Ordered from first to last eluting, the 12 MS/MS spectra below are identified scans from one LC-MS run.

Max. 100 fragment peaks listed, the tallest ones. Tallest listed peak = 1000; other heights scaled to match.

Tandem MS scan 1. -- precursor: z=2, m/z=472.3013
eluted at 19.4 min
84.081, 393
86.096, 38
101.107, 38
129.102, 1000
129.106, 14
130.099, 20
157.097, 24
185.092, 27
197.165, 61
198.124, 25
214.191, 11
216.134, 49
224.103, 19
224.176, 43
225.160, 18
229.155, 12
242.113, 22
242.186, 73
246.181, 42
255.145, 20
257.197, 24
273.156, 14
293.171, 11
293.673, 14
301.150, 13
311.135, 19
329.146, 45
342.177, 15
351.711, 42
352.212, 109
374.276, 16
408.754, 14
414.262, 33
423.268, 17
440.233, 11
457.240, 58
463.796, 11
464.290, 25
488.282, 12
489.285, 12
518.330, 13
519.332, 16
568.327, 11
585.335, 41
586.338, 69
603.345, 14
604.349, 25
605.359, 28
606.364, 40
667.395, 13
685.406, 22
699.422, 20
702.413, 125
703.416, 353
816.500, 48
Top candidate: KLPSGSKKV
Estimated probability: 99%
Formula: C42H78N12O12 | Calculated monoisotopic mass: 942.5862 Da | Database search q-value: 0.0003 | Precursor neutral mass: 942.588 Da
Matched peaks: 246.18 [y2]; 374.28 [y3]; 518.33 [y5]; 605.36 [y6]; 702.41 [y7]; 351.71 [y7++]; 242.19 [b2]; 229.16 [y2-NH3]; 224.18 [b2-H2O]; 225.16 [b2-NH3]; 101.11 [a1]; 214.19 [a2]; 84.08 [imm. K-NH3]; 86.10 [imm. L/I]

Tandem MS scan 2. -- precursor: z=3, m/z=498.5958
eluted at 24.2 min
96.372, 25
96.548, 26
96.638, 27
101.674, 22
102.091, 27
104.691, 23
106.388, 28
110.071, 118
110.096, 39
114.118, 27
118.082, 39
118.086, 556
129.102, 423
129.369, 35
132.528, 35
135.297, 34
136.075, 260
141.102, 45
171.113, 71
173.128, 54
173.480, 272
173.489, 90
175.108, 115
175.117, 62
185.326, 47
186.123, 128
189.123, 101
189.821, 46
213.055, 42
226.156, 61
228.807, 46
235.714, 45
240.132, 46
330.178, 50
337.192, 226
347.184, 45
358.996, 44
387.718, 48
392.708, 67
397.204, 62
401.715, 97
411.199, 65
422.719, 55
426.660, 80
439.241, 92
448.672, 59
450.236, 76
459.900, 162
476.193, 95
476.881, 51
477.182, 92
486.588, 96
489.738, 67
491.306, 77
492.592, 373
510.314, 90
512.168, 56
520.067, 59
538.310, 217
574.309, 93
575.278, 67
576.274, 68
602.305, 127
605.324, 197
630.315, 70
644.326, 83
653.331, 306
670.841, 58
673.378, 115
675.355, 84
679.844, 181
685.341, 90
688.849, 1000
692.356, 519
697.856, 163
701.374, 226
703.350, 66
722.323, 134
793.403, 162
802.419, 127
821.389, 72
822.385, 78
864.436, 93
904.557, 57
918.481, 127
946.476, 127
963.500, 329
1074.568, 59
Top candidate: VPRGQYTSGKGSSAV
Estimated probability: 99%
Formula: C63H104N20O22 | Calculated monoisotopic mass: 1492.7634 Da | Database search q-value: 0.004 | Precursor neutral mass: 1492.766 Da
Matched peaks: 118.09 [y1]; 189.12 [y2]; 605.32 [y7]; 692.36 [y8]; 793.40 [y9]; 397.20 [y9++]; 697.86 [y14++]; 538.31 [b5]; 701.37 [b6]; 802.42 [b7]; 401.72 [b7++]; 946.48 [b9]; 1074.57 [b10]; 653.33 [b13++]; 688.85 [b14++]; 171.11 [y2-H2O]; 392.71 [b7-H2O++]; 644.33 [b13-H2O++]; 679.84 [b14-H2O++]; 510.31 [a5]; 673.38 [a6]; 918.48 [a9]; 492.59 [parent-H2O+++]; 186.12 [GK internal]; 330.18 [SGKG internal]; 439.24 [PRGQ internal]; 602.31 [PRGQY internal]; 703.35 [PRGQYT internal]; 136.08 [imm. Y]

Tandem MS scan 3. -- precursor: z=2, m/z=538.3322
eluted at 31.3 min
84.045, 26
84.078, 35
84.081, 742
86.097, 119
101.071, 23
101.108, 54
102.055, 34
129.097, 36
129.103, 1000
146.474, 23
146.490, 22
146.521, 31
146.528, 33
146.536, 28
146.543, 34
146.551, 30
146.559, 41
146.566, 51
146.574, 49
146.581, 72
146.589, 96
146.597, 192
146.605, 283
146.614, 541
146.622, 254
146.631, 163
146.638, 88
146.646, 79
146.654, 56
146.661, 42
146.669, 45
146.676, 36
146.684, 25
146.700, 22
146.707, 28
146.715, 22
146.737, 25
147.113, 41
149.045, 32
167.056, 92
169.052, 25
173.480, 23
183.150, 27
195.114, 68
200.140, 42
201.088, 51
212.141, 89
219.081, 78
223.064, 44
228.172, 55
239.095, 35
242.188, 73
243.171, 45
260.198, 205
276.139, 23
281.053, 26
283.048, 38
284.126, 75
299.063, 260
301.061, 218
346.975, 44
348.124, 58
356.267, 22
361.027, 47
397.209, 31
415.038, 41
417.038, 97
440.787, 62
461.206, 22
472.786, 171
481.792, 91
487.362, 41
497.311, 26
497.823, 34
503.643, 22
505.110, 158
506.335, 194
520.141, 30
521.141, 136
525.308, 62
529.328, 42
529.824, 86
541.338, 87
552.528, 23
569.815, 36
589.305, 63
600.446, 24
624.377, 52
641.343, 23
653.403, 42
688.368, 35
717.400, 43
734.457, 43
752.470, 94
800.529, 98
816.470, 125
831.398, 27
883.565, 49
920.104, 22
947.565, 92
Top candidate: KM(ox)AEIKVKL
Estimated probability: 90%
Formula: C48H90N12O13S | Calculated monoisotopic mass: 1074.6471 Da | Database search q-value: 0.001 | Precursor neutral mass: 1074.650 Da
Matched peaks: 260.20 [y2]; 487.36 [y4]; 600.45 [y5]; 800.53 [y7]; 947.57 [y8]; 276.14 [b2]; 589.31 [b5]; 717.40 [b6]; 816.47 [b7]; 472.79 [b8++]; 242.19 [y2-H2O]; 243.17 [y2-NH3]; 883.57 [y8-CH4SO]; 212.14 [b2-CH4SO]; 525.31 [b5-CH4SO]; 653.40 [b6-CH4SO]; 752.47 [b7-CH4SO]; 101.11 [a1]; 506.34 [parent-CH4SO++]; 529.33 [parent-H2O++]; 529.82 [parent-NH3++]; 84.05 [imm. E-H2O]; 84.08 [imm. K-NH3]; 86.10 [imm. L/I]; 102.06 [imm. E]

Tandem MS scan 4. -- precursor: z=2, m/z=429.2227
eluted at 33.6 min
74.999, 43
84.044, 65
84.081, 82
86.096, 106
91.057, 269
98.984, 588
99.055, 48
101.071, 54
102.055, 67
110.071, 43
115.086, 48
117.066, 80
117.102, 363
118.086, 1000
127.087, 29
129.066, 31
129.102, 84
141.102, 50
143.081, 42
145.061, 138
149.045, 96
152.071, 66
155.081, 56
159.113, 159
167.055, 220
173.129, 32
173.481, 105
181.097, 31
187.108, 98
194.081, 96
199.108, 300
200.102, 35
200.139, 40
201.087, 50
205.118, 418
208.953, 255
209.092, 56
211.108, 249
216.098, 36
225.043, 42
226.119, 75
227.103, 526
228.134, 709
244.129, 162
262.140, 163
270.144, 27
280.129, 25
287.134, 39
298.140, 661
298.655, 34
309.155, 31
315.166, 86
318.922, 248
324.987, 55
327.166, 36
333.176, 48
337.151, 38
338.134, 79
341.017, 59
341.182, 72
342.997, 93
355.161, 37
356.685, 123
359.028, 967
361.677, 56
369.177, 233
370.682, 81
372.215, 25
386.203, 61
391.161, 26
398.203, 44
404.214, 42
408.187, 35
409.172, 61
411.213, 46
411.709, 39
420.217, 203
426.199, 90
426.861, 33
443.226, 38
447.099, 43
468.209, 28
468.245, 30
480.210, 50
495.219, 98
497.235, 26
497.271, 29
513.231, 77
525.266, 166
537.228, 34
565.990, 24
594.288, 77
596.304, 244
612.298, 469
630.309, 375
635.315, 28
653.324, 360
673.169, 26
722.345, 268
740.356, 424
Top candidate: VQPEAAGSV
Estimated probability: 99%
Formula: C36H60N10O14 | Calculated monoisotopic mass: 856.4290 Da | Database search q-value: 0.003 | Precursor neutral mass: 856.431 Da
Matched peaks: 118.09 [y1]; 205.12 [y2]; 262.14 [y3]; 333.18 [y4]; 404.21 [y5]; 630.31 [y7]; 228.13 [b2]; 525.27 [b5]; 596.30 [b6]; 653.32 [b7]; 740.36 [b8]; 187.11 [y2-H2O]; 244.13 [y3-H2O]; 315.17 [y4-H2O]; 386.20 [y5-H2O]; 612.30 [y7-H2O]; 211.11 [b2-NH3]; 635.32 [b7-H2O]; 722.35 [b8-H2O]; 200.14 [a2]; 497.27 [a5]; 420.22 [parent-H2O++]; 200.10 [AAG internal]; 216.10 [AGS internal]; 280.13 [PEA-H2O internal]; 287.13 [AAGS internal]; 298.14 [PEA internal]; 337.15 [QPE-H2O internal]; 355.16 [QPE internal]; 369.18 [PEAA internal]; 426.20 [QPEA internal]; 513.23 [PEAAGS internal]; 84.04 [imm. E-H2O]; 101.07 [imm. Q]; 102.06 [imm. E]

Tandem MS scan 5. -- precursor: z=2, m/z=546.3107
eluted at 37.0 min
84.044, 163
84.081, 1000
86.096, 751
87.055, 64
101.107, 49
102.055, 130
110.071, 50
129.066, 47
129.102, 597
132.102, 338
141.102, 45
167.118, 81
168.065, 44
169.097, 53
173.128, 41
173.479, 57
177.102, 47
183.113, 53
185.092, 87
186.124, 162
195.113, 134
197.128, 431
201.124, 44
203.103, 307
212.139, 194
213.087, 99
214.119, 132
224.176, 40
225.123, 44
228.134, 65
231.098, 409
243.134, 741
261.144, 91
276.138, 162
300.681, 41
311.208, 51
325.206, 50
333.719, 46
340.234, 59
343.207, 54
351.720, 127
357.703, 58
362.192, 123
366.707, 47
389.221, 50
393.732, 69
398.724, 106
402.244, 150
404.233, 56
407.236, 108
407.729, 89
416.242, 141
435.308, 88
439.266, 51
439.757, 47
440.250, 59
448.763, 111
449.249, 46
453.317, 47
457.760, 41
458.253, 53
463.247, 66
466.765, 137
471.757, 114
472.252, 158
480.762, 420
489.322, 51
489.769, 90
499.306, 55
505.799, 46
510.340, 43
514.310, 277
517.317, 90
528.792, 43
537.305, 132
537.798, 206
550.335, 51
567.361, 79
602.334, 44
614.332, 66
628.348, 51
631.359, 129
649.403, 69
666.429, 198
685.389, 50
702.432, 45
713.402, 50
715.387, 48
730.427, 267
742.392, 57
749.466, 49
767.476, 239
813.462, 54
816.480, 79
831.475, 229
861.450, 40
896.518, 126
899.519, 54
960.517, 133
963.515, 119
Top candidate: KM(ox)KINVTEI
Estimated probability: 99%
Formula: C47H86N12O15S | Calculated monoisotopic mass: 1090.6056 Da | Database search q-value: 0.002 | Precursor neutral mass: 1090.607 Da
Matched peaks: 132.10 [y1]; 261.14 [y2]; 362.19 [y3]; 816.48 [y7]; 963.52 [y8]; 276.14 [b2]; 404.23 [b3]; 517.32 [b4]; 631.36 [b5]; 730.43 [b6]; 831.48 [b7]; 416.24 [b7++]; 960.52 [b8]; 480.76 [b8++]; 243.13 [y2-H2O]; 899.52 [y8-CH4SO]; 212.14 [b2-CH4SO]; 340.23 [b3-CH4SO]; 453.32 [b4-CH4SO]; 499.31 [b4-H2O]; 567.36 [b5-CH4SO]; 614.33 [b5-NH3]; 666.43 [b6-CH4SO]; 713.40 [b6-NH3]; 767.48 [b7-CH4SO]; 813.46 [b7-H2O]; 407.24 [b7-H2O++]; 407.73 [b7-NH3++]; 896.52 [b8-CH4SO]; 471.76 [b8-H2O++]; 472.25 [b8-NH3++]; 101.11 [a1]; 489.32 [a4]; 702.43 [a6]; 514.31 [parent-CH4SO++]; 537.31 [parent-H2O++]; 537.80 [parent-NH3++]; 389.22 [M(ox)KI internal]; 84.04 [imm. E-H2O]; 84.08 [imm. K-NH3]; 86.10 [imm. L/I]; 87.06 [imm. N]; 102.06 [imm. E]

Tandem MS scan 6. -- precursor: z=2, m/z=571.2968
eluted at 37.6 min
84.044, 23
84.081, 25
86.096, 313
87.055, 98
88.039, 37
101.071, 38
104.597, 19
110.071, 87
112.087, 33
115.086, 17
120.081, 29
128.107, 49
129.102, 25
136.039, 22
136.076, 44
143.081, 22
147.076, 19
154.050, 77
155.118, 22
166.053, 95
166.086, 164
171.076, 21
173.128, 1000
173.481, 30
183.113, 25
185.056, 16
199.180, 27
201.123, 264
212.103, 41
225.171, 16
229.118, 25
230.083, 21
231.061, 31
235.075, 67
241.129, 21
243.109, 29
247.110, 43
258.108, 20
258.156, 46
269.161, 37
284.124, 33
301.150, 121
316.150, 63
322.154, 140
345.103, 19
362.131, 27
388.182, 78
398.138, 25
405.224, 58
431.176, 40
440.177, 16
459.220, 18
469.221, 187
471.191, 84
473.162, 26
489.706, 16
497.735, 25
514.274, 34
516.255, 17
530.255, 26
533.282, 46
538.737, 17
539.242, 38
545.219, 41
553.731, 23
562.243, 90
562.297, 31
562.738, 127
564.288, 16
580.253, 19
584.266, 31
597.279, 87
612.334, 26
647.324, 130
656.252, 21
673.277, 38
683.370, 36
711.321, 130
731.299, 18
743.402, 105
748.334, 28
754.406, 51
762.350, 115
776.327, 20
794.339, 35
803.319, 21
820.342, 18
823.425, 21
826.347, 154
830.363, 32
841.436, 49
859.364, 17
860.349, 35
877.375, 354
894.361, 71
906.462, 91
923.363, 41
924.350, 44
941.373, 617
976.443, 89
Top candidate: LIQEQAASPNA
Estimated probability: 90%
Formula: C48H80N14O18 | Calculated monoisotopic mass: 1140.5775 Da | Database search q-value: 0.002 | Precursor neutral mass: 1140.579 Da
Matched peaks: 301.15 [y3]; 388.18 [y4]; 459.22 [y5]; 530.26 [y6]; 612.33 [b5]; 683.37 [b6]; 754.41 [b7]; 841.44 [b8]; 284.12 [y3-NH3]; 823.43 [b8-H2O]; 199.18 [a2]; 84.04 [imm. E-H2O]; 86.10 [imm. L/I]; 87.06 [imm. N]; 101.07 [imm. Q]
Another precursor seems to contribute: SLDDNQFRM(ox), 2+, precursor 571.25. Ions: 166.05 [y1]; 201.12 [b2]; 316.15 [b3]; 322.15 [y2]; 431.18 [b4]; 469.22 [y3]; 545.22 [b5]; 597.28 [y4]; 673.28 [b6]; 711.32 [y5]; 820.34 [b7]; 826.35 [y6]; 941.37 [y7]; 976.44 [b8]

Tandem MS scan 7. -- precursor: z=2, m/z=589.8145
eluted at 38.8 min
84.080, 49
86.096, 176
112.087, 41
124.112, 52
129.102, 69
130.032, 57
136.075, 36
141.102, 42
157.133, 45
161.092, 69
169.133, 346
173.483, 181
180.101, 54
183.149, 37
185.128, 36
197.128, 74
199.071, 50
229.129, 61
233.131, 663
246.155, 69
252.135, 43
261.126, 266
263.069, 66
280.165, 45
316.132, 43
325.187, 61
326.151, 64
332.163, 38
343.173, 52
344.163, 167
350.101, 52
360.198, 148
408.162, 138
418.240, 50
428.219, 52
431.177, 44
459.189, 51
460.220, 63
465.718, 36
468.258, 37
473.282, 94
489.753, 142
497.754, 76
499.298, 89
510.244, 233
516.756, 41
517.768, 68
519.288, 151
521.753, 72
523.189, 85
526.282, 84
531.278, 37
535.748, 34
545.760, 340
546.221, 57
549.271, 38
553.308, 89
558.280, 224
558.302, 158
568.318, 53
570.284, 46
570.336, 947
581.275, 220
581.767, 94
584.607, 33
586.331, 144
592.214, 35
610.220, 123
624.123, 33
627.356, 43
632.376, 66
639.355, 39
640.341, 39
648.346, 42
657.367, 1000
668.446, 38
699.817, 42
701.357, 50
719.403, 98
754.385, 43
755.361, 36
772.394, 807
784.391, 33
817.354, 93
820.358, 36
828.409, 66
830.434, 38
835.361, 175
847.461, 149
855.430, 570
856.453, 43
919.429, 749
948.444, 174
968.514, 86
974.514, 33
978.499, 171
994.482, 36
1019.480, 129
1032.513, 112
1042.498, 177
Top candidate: ALM(ox)QSITGRSV
Estimated probability: 90%
Formula: C48H87N15O17S | Calculated monoisotopic mass: 1177.6125 Da | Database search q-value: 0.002 | Precursor neutral mass: 1177.614 Da
Matched peaks: 418.24 [y4]; 519.29 [y5]; 632.38 [y6]; 719.40 [y7]; 847.46 [y8]; 497.75 [y9++]; 185.13 [b2]; 332.16 [b3]; 460.22 [b4]; 974.51 [b9]; 531.28 [b10++]; 830.43 [y8-NH3]; 157.13 [a2]; 86.10 [imm. L/I]; 112.09 [imm. R-NH3]

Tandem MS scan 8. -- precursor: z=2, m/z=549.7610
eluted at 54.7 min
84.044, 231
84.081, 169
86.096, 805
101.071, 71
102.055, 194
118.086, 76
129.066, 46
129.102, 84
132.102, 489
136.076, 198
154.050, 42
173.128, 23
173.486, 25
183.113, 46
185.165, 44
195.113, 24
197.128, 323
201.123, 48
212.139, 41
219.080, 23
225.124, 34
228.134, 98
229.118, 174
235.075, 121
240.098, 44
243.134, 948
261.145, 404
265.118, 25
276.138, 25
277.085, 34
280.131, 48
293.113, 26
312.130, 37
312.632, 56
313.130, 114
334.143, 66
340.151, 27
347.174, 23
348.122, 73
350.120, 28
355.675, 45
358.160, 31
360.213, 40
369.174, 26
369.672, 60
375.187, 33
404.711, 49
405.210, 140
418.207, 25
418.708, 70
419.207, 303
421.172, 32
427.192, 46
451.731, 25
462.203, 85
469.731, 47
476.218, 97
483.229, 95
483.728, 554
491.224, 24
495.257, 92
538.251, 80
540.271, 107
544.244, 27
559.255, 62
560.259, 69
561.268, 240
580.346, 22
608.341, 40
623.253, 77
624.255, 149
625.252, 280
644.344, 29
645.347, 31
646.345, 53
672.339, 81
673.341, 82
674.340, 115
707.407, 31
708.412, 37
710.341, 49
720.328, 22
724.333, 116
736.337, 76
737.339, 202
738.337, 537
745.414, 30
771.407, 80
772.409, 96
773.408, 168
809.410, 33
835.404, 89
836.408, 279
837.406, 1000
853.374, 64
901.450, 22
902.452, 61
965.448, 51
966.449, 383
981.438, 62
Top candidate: SM(ox)VQVYEQV
Estimated probability: 90%
Formula: C47H75N11O17S | Calculated monoisotopic mass: 1097.5063 Da | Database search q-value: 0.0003 | Precursor neutral mass: 1097.507 Da
Matched peaks: 118.09 [y1]; 375.19 [y3]; 538.25 [y4]; 235.08 [b2]; 334.14 [b3]; 462.20 [b4]; 561.27 [b5]; 724.33 [b6]; 853.37 [b7]; 981.44 [b8]; 228.13 [y2-H2O]; 229.12 [y2-NH3]; 358.16 [y3-NH3]; 544.24 [b5-NH3]; 84.04 [imm. E-H2O]; 101.07 [imm. Q]; 102.06 [imm. E]; 136.08 [imm. Y]

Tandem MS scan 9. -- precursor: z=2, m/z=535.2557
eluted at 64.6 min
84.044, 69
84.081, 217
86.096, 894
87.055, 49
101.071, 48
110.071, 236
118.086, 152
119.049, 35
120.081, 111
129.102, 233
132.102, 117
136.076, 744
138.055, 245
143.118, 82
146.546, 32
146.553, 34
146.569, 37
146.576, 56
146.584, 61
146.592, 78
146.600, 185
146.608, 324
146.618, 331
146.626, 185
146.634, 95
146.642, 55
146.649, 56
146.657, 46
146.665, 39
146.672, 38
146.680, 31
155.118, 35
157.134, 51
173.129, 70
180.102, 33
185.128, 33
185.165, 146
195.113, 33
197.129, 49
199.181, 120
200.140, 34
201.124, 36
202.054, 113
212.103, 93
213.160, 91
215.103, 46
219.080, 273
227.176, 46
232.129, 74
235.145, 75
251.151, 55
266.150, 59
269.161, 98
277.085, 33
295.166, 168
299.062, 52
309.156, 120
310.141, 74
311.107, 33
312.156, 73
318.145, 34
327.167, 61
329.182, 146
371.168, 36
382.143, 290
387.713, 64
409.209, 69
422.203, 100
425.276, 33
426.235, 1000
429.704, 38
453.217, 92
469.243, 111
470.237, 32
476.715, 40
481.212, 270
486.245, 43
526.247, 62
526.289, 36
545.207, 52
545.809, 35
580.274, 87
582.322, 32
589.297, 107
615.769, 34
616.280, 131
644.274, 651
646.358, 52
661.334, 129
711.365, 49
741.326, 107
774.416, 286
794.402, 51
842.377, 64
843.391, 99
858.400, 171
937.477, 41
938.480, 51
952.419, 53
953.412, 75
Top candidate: AM(ox)YVYPPNV
Estimated probability: 99%
Formula: C50H72N10O14S | Calculated monoisotopic mass: 1068.4950 Da | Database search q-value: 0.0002 | Precursor neutral mass: 1068.497 Da
Matched peaks: 118.09 [y1]; 232.13 [y2]; 329.18 [y3]; 426.24 [y4]; 589.30 [y5]; 219.08 [b2]; 382.14 [b3]; 481.21 [b4]; 644.27 [b5]; 741.33 [b6]; 952.42 [b8]; 215.10 [y2-NH3]; 312.16 [y3-NH3]; 409.21 [y4-NH3]; 318.15 [b3-CH4SO]; 580.27 [b5-CH4SO]; 453.22 [a4]; 616.28 [a5]; 526.25 [parent-H2O++]; 309.16 [PPN internal]; 87.06 [imm. N]; 136.08 [imm. Y]

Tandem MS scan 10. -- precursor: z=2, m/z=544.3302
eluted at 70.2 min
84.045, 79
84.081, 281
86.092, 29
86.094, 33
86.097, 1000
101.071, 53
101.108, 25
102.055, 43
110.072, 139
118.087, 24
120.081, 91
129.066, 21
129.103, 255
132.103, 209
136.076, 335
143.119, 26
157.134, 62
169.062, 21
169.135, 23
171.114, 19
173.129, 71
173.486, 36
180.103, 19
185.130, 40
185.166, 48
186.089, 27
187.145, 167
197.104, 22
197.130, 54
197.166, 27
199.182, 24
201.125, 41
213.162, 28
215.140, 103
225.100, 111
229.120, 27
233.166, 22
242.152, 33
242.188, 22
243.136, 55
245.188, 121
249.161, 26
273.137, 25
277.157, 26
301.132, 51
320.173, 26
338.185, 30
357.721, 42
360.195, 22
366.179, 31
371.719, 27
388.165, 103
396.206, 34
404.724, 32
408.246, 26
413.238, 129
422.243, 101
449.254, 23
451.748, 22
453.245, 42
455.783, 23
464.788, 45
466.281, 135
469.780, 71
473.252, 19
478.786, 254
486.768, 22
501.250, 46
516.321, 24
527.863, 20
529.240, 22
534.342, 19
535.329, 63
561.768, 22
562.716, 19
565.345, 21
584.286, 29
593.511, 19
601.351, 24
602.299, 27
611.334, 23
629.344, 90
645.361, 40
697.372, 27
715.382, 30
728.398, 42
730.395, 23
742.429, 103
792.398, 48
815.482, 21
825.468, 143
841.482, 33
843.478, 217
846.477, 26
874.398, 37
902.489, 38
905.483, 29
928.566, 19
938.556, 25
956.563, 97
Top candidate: KLSHYLTLL
Estimated probability: 99%
Formula: C52H86N12O13 | Calculated monoisotopic mass: 1086.6437 Da | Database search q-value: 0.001 | Precursor neutral mass: 1086.646 Da
Matched peaks: 132.10 [y1]; 245.19 [y2]; 846.48 [y7]; 242.19 [b2]; 466.28 [b4]; 629.34 [b5]; 742.43 [b6]; 371.72 [b6++]; 843.48 [b7]; 422.24 [b7++]; 956.56 [b8]; 478.79 [b8++]; 449.25 [b4-NH3]; 611.33 [b5-H2O]; 825.47 [b7-H2O]; 413.24 [b7-H2O++]; 938.56 [b8-H2O]; 469.78 [b8-H2O++]; 101.11 [a1]; 601.35 [a5]; 815.48 [a7]; 928.57 [a8]; 535.33 [parent-H2O++]; 173.13 [LS-CO internal]; 187.15 [LT-CO internal]; 197.10 [SH-CO internal]; 197.13 [LT-H2O internal]; 201.13 [LS internal]; 215.14 [LT internal]; 225.10 [SH internal]; 249.16 [YL-CO internal]; 273.14 [HY-CO internal]; 277.16 [YL internal]; 301.13 [HY internal]; 320.17 [LSH-H2O internal]; 338.19 [LSH internal]; 388.17 [SHY internal]; 501.25 [LSHY internal]; 84.08 [imm. K-NH3]; 86.10 [imm. L/I]; 110.07 [imm. H]; 136.08 [imm. Y]

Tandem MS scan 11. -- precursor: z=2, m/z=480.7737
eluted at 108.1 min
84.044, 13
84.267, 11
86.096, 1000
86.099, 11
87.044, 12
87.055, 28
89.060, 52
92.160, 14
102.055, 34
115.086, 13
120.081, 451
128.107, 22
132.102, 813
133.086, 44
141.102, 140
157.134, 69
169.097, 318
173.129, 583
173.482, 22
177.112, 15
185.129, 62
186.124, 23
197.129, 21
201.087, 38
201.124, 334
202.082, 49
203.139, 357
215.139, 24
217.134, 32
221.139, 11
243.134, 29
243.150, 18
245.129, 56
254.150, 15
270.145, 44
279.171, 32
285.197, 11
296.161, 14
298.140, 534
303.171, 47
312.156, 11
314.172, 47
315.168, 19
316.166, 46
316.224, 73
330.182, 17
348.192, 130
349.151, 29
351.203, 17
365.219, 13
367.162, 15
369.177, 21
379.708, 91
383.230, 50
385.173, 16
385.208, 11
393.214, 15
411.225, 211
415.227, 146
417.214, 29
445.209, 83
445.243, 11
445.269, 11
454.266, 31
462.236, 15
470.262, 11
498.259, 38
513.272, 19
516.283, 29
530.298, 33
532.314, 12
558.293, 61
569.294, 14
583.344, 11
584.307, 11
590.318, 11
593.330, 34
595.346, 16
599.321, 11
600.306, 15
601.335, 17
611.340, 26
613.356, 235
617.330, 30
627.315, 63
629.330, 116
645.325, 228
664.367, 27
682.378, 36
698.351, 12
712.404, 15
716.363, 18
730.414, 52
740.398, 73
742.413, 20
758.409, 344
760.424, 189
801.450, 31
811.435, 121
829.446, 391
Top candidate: SLFPAELAL
Estimated probability: 99%
Formula: C46H73N9O13 | Calculated monoisotopic mass: 959.5328 Da | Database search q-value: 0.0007 | Precursor neutral mass: 959.533 Da
Matched peaks: 132.10 [y1]; 203.14 [y2]; 316.22 [y3]; 445.27 [y4]; 613.36 [y6]; 760.42 [y7]; 201.12 [b2]; 348.19 [b3]; 445.24 [b4]; 516.28 [b5]; 645.33 [b6]; 758.41 [b7]; 829.45 [b8]; 185.13 [y2-H2O]; 595.35 [y6-H2O]; 742.41 [y7-H2O]; 330.18 [b3-H2O]; 627.32 [b6-H2O]; 740.40 [b7-H2O]; 811.44 [b8-H2O]; 173.13 [a2]; 617.33 [a6]; 730.41 [a7]; 801.45 [a8]; 141.10 [PA-CO internal]; 169.10 [PA internal]; 201.09 [AE internal]; 215.14 [EL-CO internal]; 217.13 [FP-CO internal]; 243.13 [EL internal]; 245.13 [FP internal]; 296.16 [AEL-H2O internal]; 298.14 [PAE internal]; 314.17 [AEL internal]; 316.17 [FPA internal]; 385.21 [AELA internal]; 411.23 [PAEL internal]; 445.21 [FPAE internal]; 84.04 [imm. E-H2O]; 86.10 [imm. L/I]; 102.06 [imm. E]; 120.08 [imm. F]

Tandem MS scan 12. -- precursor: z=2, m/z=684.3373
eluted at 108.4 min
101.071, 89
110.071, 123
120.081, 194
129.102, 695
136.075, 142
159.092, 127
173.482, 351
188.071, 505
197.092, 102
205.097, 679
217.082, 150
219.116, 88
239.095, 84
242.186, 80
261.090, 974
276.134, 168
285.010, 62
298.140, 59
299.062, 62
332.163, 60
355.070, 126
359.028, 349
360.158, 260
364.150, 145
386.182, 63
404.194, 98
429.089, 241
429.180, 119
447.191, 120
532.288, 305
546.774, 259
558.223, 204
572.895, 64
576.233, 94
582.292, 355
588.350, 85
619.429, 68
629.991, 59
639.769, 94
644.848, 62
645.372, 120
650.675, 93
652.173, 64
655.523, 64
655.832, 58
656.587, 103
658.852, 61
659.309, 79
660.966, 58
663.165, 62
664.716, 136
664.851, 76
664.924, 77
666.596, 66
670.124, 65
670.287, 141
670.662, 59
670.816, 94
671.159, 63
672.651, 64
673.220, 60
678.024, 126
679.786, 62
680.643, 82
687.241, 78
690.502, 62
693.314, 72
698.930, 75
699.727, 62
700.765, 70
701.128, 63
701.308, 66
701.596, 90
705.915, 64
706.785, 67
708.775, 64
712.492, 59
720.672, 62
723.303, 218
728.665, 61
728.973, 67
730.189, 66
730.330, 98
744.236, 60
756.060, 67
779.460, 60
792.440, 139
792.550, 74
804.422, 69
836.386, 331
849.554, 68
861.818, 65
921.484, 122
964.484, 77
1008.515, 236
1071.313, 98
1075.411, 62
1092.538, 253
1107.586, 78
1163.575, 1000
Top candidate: (ac)-AM(ox)VSEFLKQAW
Estimated probability: 99%
Formula: C63H94N14O18S | Calculated monoisotopic mass: 1366.6591 Da | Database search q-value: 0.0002 | Precursor neutral mass: 1366.660 Da
Matched peaks: 205.10 [y1]; 276.13 [y2]; 404.19 [y3]; 532.29 [y4]; 645.37 [y5]; 792.44 [y6]; 921.48 [y7]; 1008.52 [y8]; 1107.59 [y9]; 261.09 [b2]; 360.16 [b3]; 447.19 [b4]; 576.23 [b5]; 723.30 [b6]; 836.39 [b7]; 964.48 [b8]; 1092.54 [b9]; 546.77 [b9++]; 1163.58 [b10]; 582.29 [b10++]; 386.18 [y3-H2O]; 197.09 [b2-CH4SO]; 429.18 [b4-H2O]; 558.22 [b5-H2O]; 332.16 [a3]; 217.08 [SE internal]; 242.19 [LK internal]; 364.15 [SEF internal]; 101.07 [imm. Q]; 120.08 [imm. F]; 159.09 [imm. W]

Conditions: Organism(s): Homo sapiens. Recorded for this sample: run type: fraction series; strain: SK-N-MC expressing HLA-A*02:01; material: cells; health: Ewing sarcoma; treatment: interferon gamma; dose: 100 IU/mL; time: 24 h; extract: HLA class I peptides (bb7.2 immunoprecipitation); fraction: 9. Protease digestion: not performed. Which instrument and fragmentation? Orbitrap Fusion and HCD.